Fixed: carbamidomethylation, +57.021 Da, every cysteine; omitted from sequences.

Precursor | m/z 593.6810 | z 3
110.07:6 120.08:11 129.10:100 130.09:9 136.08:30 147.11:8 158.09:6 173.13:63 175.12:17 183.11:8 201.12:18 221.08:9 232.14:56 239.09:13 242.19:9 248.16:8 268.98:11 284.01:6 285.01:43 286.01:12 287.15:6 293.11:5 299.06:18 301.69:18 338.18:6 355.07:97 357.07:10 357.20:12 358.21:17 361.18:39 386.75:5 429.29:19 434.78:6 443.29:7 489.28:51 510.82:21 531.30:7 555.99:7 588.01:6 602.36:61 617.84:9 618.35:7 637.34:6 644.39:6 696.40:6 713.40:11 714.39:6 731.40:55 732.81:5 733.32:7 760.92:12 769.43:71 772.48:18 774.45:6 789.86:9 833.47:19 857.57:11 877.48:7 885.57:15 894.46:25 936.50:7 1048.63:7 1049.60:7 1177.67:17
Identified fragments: y1 = 175.12 | y2 = 232.14 | y3 = 361.18 | y4 = 489.28 | y5 = 602.36 | y5^2 = 301.69 | y6 = 731.40 | y7 = 894.46 | y10^2 = 617.84 | y12^2 = 769.43 | y13^2 = 833.47 | y13^3 = 555.99 | b2 = 242.19 | b6 = 772.48 | b6^2 = 386.75 | b7 = 885.57 | b7^2 = 443.29 | b8 = 1048.63 | b9 = 1177.67 | b12^2 = 774.45 | y1-17 = 158.09 | y6-18 = 713.40 | y6-18^2 = 357.20 | b7-17^2 = 434.78 | a7 = 857.57 | precursor-17^3 = 588.01 | internal YE = 293.11 | internal FRLN = 531.30 | immonium F = 120.08 | immonium Y = 136.08
What it could be:
- LKFRLNLYELKEGR 99%
PTMs: none
Formula: C82H135N23O21
Calculated monoisotopic mass: 1778.0203 Da
Error: +0.5 ppm
Explained intensity: 51%
Source protein: Proteasome subunit beta type-3 (PSMB3, P49720)
Position in protein: 67-80
Taxon: Homo sapiens
Measured neutral mass: 1778.021 Da
Residues whose order the peaks leave open: F3-R4, L5-N6

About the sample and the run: Organism of origin: Homo sapiens. Proteins were proteolysed with trypsin. Fragmentation technique: HCD.